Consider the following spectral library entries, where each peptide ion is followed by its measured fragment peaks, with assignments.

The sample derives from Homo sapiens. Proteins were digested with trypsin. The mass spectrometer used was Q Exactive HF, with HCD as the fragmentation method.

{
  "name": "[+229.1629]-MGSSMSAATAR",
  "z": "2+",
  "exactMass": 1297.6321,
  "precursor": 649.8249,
  "moz": [110.07,112.09,115.09,116.07,145.10,155.08,157.11,158.09,173.09,173.15,175.12,176.16,186.15,188.16,208.42,208.42,229.13,229.17,230.16,230.17,230.18,247.20,248.18,248.19,273.21,301.21,301.24,330.18,333.22,361.21,376.28,396.68,418.23,425.73,434.71,471.22,505.26,516.30,564.30,570.34,576.31,586.36,592.30,644.36,695.34,723.34,730.43,782.37,792.36,794.38,810.37,853.41,863.39,881.41,938.44,952.44,961.43,1036.47,1069.48,1125.51,1126.50,1140.51,1141.51,1144.52],
  "I": [118,81,44,61,35,33,36,186,58,100,448,44,107,102,211,75,65,50,47,999,173,36,159,88,74,41,32,54,86,58,111,53,34,33,37,40,41,34,36,61,37,40,93,53,43,104,59,40,66,35,222,44,41,186,114,60,34,54,67,39,72,121,156,282],
  "ann": ["","imm R-NH3","","","","","y1-H2O","y1-NH3","","","y1","","","","","","y2-NH3","","","whole tag","","","","","","","","y3-NH3","a1","b1","","","b2","","","","b3","","a4","","y6","","b4","","a5","b5","","a6","b6-H2O","y8","b6","a7","b7-H2O","b7","y10","b8","","","","","","","",""]
}
Probability correct: 0.99

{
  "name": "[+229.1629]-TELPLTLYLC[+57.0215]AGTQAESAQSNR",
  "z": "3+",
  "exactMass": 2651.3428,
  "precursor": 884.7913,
  "moz": [110.07,120.08,133.04,136.08,141.07,158.09,159.08,159.09,175.12,183.15,204.08,208.06,208.07,212.10,229.13,230.11,230.17,230.18,232.08,248.18,249.16,269.12,272.14,277.15,287.13,289.10,289.16,294.18,312.19,331.22,335.70,346.18,376.19,376.28,384.30,408.29,432.27,433.76,442.77,460.26,490.31,504.25,545.35,573.35,575.29,662.32,670.40,755.49,783.48,791.36,840.50,856.53,862.40,866.52,973.44,979.60,990.46,997.61,1091.51,1130.52,1148.53,1160.68,1219.57,1379.60],
  "I": [88,75,89,762,55,78,54,59,190,51,70,47,83,64,48,64,245,80,77,53,102,53,56,47,54,61,52,293,54,55,157,48,119,143,78,48,55,355,179,420,189,109,102,999,88,287,79,75,378,170,86,63,309,748,63,201,105,330,87,56,253,133,130,114],
  "ann": ["","","imm C(cam)","imm Y","GT-H2O internal","y1-NH3","GT internal","","y1","","C[+57.0215]A-CO internal","","","TQ-H2O internal","","TQ internal","whole tag","","C[+57.0215]A internal","","LY-CO internal","GTQ-H2O internal","y2-NH3","LY internal","GTQ internal","C[+57.0215]AG internal","y2","PLT-H2O internal","PLT internal","b1","","","y3","","","","a2","","","b2","","y4","a3","b3","y5","y6","b4","a5","b5","y7","","","y8","b6-H2O","y9-NH3","b7-H2O","y9","b7","y10","y11-H2O","y11","b8","y12","y13"]
}
Probability correct: 0.99

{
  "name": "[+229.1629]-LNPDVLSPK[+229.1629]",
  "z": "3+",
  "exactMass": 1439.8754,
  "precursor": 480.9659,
  "moz": [115.05,116.07,120.08,157.06,158.09,173.15,175.07,175.12,183.15,186.15,203.07,208.38,211.14,215.15,230.17,230.18,237.17,248.18,271.18,277.16,277.68,316.22,319.21,323.22,331.25,343.21,343.25,344.21,359.25,361.21,375.27,376.28,384.30,385.26,386.26,401.29,429.30,456.29,457.30,460.28,463.31,472.32,473.33,505.32,510.36,554.35,559.33,575.32,588.36,591.32,603.31,618.36,639.44,666.43,667.43,672.41,673.42,675.39,720.36,738.51,766.50,802.48,805.49,806.49],
  "I": [21,15,58,49,18,38,21,87,51,26,19,49,42,32,369,94,196,13,15,26,31,58,54,14,12,14,14,490,15,41,18,429,45,13,23,13,267,42,999,43,22,40,957,52,35,153,59,17,19,15,18,18,170,18,415,22,48,27,19,13,13,27,23,44],
  "ann": ["","","","","","","","","","","","","","","whole tag","","y2++","","","","","","","","","","b1","","y1-NH3","","","y1","","","","","a2","","b2","","","","y2","","","b3","","","","","","","","","","","","","","","","","",""]
}
Probability correct: 0.85

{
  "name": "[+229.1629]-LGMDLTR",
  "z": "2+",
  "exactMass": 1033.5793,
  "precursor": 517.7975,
  "moz": [110.07,112.09,115.09,116.07,120.08,156.11,158.09,173.15,175.12,176.17,186.15,188.16,199.11,204.11,227.10,230.17,230.18,242.15,259.14,271.18,277.12,288.20,301.25,304.10,315.26,329.25,330.23,343.25,358.23,376.28,384.30,389.25,400.28,410.27,442.33,459.28,472.30,473.30,474.26,481.31,487.27,498.34,513.37,523.35,548.36,569.38,606.35,634.34,646.34,677.40,692.34,719.43,739.46,747.42,796.48,865.50,875.57,876.50,876.57,877.50,878.57,879.51,879.58,880.50],
  "I": [343,109,77,155,369,109,286,84,999,56,101,88,62,70,83,913,493,71,76,141,93,73,97,61,122,263,89,95,199,108,154,229,74,73,403,112,59,96,55,54,731,200,745,96,183,258,193,764,470,83,59,110,58,275,79,87,54,126,62,149,56,99,69,337],
  "ann": ["","imm R-NH3","","","","","y1-NH3","","y1","","","","","","","whole tag","","","y2-NH3","","","","","","a1","","","b1","","","","y3","b2","","","","","","","","","","","","","","","","b4","","y6","","","","","","","","","","","","",""]
}
Probability correct: 0.85

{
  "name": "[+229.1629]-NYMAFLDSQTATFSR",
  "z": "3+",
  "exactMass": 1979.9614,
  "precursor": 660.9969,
  "moz": [110.07,115.09,120.08,136.08,141.10,155.08,158.09,159.09,167.08,169.10,173.09,175.12,176.17,183.15,185.09,191.12,201.12,208.05,211.14,213.09,216.10,229.12,230.17,230.18,233.16,242.15,245.12,248.18,248.19,262.15,344.21,376.28,377.25,384.30,392.19,409.22,455.33,473.33,479.28,490.33,507.28,510.27,570.36,572.37,581.30,591.38,610.32,638.32,648.40,667.41,681.36,682.35,708.35,709.35,726.47,793.38,810.41,828.43,830.54,856.42,858.53,897.44,994.46,1012.47],
  "I": [402,50,999,125,53,73,71,80,45,44,48,175,53,137,55,43,48,76,68,59,52,61,354,254,88,77,75,170,197,66,188,173,69,156,45,73,151,289,125,72,469,131,60,78,157,61,99,651,267,142,100,256,47,889,153,49,55,125,44,287,45,121,52,115],
  "ann": ["","","imm F","imm Y","","TA-H2O internal","y1-NH3","","","","TA internal","y1","","","","","LD-CO internal","","","","SQ internal","LD internal","whole tag","","","","y2-NH3","","","y2","b1","","","","y3-NH3","y3","","","a2","","b2","y4","","","y5","","a3","b3","","","a4","y6","","b4","","y7-NH3","y7","a5","","b5","","y8","y9-H2O","y9"]
}
Probability correct: 0.99